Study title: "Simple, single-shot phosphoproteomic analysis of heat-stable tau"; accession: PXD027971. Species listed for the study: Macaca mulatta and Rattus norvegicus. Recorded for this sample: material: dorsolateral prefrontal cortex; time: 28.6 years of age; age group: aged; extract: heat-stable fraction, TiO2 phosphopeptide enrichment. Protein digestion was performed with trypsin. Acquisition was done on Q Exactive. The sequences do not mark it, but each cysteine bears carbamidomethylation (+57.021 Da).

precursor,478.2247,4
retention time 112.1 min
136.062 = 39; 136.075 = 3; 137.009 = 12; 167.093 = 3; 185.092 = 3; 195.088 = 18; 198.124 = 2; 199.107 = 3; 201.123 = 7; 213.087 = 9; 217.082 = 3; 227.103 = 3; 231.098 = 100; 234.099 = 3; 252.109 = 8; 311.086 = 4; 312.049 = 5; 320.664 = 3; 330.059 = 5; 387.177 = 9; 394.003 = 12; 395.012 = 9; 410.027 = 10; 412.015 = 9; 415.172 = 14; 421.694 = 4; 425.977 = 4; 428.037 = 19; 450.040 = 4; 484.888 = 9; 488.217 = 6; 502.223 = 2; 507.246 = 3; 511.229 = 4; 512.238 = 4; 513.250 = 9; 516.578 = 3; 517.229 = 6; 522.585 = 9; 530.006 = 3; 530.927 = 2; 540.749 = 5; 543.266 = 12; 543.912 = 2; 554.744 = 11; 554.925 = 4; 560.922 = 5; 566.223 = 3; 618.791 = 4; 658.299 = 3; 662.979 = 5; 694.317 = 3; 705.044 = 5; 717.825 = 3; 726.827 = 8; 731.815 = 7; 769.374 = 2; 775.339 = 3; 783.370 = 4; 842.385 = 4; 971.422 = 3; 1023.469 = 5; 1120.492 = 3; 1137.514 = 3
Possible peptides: {"HGGYKPSDEHKTDLNPD": "99%"}
Calculated mass: 1908.8602 Da
Explained intensity: 52%
Bond coverage: 12 of 16
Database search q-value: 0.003
From protein: Creatine kinase B-type (CKB, A0A5F8ARU4)
Protein positions: 97-113
Measured neutral mass: 1908.870 Da
Ions assigned: 231.098 [y_2 +PD]; 195.088 [b_2 +HG]; 252.109 [b_3 +G]; 415.172 [b_4 +Y]; 543.266 [b_5 +K]; 320.664 [b_6++ +P]; 842.385 [b_8 +SD]; 421.694 [b_8++]; 971.422 [b_9 +E]; 554.744 [b_10++ +H]; 618.791 [b_11++ +K]; 726.827 [b_13++ +TD]; 484.888 [b_13+++]; 783.370 [b_14++ +L]; 522.585 [b_14+++]; 213.087 [y_2-H2O]; 234.099 [b_3-H2O]; 717.825 [b_13-H2O++]; 167.093 [a_2]; 387.177 [a_4]; 185.092 [PS internal]; 217.082 [TD internal]; 566.223 [PSDEH internal]; 694.317 [PSDEHK internal]; 136.075 [Y immonium]